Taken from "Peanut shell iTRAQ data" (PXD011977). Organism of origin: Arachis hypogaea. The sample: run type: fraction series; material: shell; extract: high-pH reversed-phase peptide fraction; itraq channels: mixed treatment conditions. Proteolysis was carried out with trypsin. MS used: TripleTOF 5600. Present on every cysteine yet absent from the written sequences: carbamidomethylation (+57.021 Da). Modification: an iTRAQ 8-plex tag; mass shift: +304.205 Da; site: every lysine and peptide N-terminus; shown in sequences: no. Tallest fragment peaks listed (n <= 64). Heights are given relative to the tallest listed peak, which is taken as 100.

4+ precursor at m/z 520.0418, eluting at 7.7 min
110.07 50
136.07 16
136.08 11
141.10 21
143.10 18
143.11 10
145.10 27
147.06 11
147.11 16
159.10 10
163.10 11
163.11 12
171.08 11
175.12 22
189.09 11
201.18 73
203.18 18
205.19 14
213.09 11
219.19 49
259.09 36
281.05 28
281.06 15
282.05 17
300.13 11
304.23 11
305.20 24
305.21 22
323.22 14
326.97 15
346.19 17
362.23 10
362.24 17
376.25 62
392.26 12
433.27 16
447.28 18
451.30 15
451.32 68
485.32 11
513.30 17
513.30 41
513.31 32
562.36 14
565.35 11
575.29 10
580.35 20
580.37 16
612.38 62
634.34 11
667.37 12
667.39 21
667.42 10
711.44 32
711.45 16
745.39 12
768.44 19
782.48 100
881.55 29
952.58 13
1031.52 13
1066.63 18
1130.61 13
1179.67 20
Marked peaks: 451.32 [y1+ +K] | 580.37 [y2+ +E] | 667.39 [y3+ +S] | 768.44 [y4+ +T] | 376.25 [b1+ +A] | 513.31 [b2+ +H] | 612.38 [b3+ +V] | 711.44 [b4+ +V] | 782.48 [b5+ +A] | 881.55 [b6+ +V] | 952.58 [b7+ +A] | 1066.63 [b8+ +N] | 562.36 [y2-H2O+] | 485.32 [a2+] | 300.13 [internal ANN] | 110.07 [H immonium]
Assignment: AHVVAVANNETSEK - 99%
Elemental formula: C75[13C]14H149N25[15N]2O29
Theoretical neutral mass: 2076.1425 Da
Precursor mass error: -2.1 ppm
Explained intensity: 39%
Bond coverage: 12 of 13